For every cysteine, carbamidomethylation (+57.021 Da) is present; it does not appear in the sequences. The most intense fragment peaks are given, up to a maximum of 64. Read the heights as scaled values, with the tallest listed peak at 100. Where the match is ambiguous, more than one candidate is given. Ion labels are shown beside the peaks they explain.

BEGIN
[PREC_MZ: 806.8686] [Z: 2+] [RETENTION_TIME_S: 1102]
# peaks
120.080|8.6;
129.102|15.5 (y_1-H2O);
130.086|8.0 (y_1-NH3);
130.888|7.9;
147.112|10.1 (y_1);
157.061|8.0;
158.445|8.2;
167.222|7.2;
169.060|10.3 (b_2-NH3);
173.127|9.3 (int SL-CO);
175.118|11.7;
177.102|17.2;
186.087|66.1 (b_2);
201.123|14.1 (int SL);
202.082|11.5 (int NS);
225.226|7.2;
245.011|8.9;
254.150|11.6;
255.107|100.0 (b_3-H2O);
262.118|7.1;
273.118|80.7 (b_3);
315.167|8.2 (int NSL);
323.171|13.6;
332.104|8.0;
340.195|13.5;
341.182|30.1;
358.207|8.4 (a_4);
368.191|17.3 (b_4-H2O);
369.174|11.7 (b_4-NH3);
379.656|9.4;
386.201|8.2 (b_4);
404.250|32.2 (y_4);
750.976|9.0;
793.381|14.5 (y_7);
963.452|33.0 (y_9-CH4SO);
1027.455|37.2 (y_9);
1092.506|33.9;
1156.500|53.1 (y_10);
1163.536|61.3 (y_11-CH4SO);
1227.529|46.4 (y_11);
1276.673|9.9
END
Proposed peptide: ANSLAESM(ox)CTQGTVK [99%]
Chemical formula: C63H109N19O26S2 | Theoretical neutral mass: 1611.7233 Da | Explained intensity: 74% | Bond coverage: 8 of 14 | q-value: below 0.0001 | Source protein: Gelsolin-like domain-containing protein (PTTT1_LOCUS46914, A0A8J9TCT6) | Observed mass: 1611.723 Da

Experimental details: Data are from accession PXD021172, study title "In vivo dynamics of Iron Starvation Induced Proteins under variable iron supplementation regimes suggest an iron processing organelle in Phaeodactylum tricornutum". The sample was sourced from Phaeodactylum tricornutum. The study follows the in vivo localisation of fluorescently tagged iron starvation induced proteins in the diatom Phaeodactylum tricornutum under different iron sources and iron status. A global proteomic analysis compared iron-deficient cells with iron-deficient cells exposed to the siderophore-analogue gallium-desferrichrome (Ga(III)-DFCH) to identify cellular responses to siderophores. Recorded for this sample: material: cells. The digest was prepared with trypsin. Instrument = Q Exactive Plus.